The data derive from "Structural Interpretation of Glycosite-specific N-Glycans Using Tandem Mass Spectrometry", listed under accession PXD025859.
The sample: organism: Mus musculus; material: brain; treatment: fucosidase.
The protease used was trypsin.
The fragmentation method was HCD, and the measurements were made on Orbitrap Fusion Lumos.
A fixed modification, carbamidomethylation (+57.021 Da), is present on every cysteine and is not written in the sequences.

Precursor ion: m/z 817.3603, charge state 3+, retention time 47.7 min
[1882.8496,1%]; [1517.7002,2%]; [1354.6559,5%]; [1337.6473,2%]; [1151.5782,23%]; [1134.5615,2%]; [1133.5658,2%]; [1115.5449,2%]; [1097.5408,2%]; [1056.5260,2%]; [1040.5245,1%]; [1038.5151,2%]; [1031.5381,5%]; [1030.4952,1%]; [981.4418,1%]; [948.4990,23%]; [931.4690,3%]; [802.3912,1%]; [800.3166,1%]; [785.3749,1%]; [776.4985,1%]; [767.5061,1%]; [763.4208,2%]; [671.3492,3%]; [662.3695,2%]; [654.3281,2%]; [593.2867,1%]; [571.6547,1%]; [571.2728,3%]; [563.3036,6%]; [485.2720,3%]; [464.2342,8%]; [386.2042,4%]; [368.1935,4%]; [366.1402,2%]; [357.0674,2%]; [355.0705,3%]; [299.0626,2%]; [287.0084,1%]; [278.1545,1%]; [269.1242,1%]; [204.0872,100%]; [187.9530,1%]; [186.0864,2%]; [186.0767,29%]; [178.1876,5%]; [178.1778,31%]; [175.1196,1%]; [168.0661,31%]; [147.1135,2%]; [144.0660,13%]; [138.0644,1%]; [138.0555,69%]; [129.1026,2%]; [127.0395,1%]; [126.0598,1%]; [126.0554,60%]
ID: N[Glycan:HexNAc5Hex3]ATVVWMK
Probability correct: 0.90
Mods: an N-glycan of composition HexNAc5Hex3 on N1
Precursor mass error: +5.7 ppm
Bonds covered: 6 of 7
Order taken from the database: N1-A2
Peak assignments:
147.1135,y1
278.1545,y2
464.2342,y3
563.3036,y4
662.3695,y5
763.4208,y6
186.0864,b2
386.2042,b4
485.2720,b5
671.3492,b6
802.3912,b7
129.1026,y1-H2O
269.1242,b3-H2O
368.1935,b4-H2O
654.3281,b6-NH3
785.3749,b7-NH3
138.0555,HexNAc fragment
144.0660,HexNAc fragment
168.0661,HexNAc-2H2O
186.0767,HexNAc-H2O
204.0872,HexNAc
366.1402,HexHexNAc
948.4990,Y0
1151.5782,Y1
1354.6559,Y2